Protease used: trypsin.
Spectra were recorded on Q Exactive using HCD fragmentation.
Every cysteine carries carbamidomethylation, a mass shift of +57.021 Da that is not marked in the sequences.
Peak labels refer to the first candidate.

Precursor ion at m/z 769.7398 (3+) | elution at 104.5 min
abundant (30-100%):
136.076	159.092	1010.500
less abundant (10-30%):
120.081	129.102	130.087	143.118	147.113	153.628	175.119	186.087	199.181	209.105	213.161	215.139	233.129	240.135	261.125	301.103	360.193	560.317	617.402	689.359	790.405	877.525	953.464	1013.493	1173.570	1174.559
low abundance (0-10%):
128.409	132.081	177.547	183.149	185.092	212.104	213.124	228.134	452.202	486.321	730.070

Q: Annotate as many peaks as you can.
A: 175.119: y(1) | 360.193: y(3) | 560.317: y(5) | 689.359: y(6) | 790.405: y(7) | 953.464: y(8) | 1010.500: y(9) | 1173.570: y(10) | 617.402: b(5) | 877.525: b(7) | 186.087: internal AN | 213.161: internal IV | 233.129: internal PY-CO | 261.125: internal PY | 136.076: Imm-Y

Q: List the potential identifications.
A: KYIVIPYVSAYGYTESLANR
Certainty: 99%

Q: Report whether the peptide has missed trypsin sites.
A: The enzyme failed to cut after K1, giving a count of 1.